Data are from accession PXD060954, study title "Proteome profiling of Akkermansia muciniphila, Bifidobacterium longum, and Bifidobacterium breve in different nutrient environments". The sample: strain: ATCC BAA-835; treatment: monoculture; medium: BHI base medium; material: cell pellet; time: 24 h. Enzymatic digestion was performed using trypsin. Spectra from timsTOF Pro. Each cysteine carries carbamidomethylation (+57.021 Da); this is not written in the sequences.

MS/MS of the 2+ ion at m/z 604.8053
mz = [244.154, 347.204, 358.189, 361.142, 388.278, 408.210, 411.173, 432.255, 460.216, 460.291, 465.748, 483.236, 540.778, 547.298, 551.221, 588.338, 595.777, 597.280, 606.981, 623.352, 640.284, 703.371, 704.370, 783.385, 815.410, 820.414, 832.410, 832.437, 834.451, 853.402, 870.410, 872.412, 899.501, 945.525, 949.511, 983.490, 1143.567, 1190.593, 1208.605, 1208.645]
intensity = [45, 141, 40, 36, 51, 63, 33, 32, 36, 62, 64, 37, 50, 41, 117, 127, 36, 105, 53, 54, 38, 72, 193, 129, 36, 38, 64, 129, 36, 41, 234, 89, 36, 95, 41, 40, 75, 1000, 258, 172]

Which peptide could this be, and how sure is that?
QPISCYIATR
Assignment confidence: secure, 99%

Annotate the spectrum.
* 1208.605 = prec
* 870.410 = y7
* 347.204 = y3
* 783.385 = y6
* 460.291 = y4
* 623.352 = y5
* 540.778 = y9^2+
* 853.402 = y7-17
* 983.490 = y8

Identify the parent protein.
N-acetyltransferase domain-containing protein (Amuc_0249, B2UME3), residues 62 to 71.

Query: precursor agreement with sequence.
From the calculated m/z, 604.8082, an error of -4.9 ppm follows.

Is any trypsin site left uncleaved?
Count: 0.